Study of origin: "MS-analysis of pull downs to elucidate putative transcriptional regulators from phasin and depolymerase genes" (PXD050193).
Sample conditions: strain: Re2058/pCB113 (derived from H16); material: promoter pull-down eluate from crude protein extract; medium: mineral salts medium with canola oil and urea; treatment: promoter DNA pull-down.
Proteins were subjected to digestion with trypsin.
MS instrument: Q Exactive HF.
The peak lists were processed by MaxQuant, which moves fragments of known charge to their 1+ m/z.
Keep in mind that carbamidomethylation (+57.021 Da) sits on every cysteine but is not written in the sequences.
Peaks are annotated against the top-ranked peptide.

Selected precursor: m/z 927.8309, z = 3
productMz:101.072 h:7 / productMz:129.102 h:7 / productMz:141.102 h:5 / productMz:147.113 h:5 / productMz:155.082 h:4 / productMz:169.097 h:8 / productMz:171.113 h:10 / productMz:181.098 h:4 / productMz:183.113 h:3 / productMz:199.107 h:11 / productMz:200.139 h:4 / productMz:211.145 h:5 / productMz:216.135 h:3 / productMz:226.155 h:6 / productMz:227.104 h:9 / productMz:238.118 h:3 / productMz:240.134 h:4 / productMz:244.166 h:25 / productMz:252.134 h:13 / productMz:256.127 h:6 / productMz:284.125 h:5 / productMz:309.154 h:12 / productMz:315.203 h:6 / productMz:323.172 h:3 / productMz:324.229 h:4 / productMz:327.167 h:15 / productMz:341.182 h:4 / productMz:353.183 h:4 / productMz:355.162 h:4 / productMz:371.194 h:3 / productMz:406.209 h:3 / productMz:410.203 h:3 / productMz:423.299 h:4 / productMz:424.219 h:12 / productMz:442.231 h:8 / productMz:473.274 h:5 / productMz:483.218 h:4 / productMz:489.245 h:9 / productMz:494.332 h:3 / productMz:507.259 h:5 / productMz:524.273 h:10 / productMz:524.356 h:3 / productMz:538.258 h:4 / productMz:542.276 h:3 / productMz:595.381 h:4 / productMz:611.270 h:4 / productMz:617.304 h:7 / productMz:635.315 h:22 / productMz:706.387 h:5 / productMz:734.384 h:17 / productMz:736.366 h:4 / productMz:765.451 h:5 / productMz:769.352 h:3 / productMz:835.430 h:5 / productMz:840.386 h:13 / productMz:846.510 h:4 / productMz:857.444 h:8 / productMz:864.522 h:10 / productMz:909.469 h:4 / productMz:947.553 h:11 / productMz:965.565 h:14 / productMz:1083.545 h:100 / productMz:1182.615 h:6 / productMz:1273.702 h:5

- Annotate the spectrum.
  1083.545 y11
244.166 y2
327.167 int(PTQ)
965.565 b10
252.134 int(PPG)
309.154 int(PPGG)
424.219 b5-H2O
199.107 int(TP)
947.553 b10-H2O
864.522 b9
171.113 int(TP-CO)
227.104 int(PE)
169.097 b2
442.231 b5
857.444 y9
129.102 y1-H2O
101.072 immonium Q
256.127 int(GPT)
1182.615 y12
226.155 y2-H2O
315.203 y3
141.102 a2
147.113 y1
473.274 y5
284.125 int(PEG)
211.145 int(PL)
507.259 int(PPGGPT)
765.451 b8
1273.702 b14
355.162 int(PEGA)
240.134 b3
353.183 int(TPPG)
341.182 b4
181.098 int(TP-H2O)
846.510 b9-H2O
155.082 int(PG)
423.299 int(PLLV)
483.218 int(PEGAQ)
324.229 int(PLL)
542.276 y11++
323.172 b4-H2O
406.209 int(PPGGP)
410.203 int(PGGPT)
371.194 int(PATT)
238.118 int(GPT-H2O)

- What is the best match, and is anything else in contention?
  1) APATTPLLVTPPGGPTQVPEGAQQSAAPK (99%)

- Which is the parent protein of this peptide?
  Hypothetical membrane associated protein (H16_A2637, Q0K8F2), residues 156 to 184.

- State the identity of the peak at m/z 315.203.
  m/z 315.203 is assigned as y3, that is, the last 3 residues (APK), charge 1+.

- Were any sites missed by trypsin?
  None were missed.

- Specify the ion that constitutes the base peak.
  m/z 1083.545 represents y11, namely the last 11 residues (PEGAQQSAAPK), charge 1+.